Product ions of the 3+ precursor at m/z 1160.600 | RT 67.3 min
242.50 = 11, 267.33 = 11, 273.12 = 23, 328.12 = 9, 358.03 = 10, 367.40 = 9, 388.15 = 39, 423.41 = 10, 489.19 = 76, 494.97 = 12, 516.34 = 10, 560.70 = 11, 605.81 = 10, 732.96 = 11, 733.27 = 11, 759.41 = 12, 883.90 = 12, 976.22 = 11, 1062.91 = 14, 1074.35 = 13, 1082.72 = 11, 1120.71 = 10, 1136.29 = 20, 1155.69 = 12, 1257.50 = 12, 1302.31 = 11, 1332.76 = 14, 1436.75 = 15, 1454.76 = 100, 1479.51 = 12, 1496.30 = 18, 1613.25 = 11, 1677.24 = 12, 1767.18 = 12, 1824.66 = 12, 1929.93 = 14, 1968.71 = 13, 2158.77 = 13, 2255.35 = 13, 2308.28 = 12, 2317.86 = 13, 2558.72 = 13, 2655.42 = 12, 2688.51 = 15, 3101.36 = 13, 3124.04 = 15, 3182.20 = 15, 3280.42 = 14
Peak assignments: 759.41: y6 | 1454.76: y12 | 1496.30: y28++ | 273.12: b2 | 388.15: b3 | 489.19: b4 | 1436.75: y12-H2O
Peptide call: [+57.0215]-TNDTPMIGTLAGANSLLNALPEEVIQHTFNLK (weak)
Neutral mass: 3478.778 Da

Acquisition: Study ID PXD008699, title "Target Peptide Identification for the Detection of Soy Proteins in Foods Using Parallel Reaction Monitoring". Species sampled: Glycine max. The sample was digested using trypsin. Instrument and fragmentation method: Q Exactive, HCD.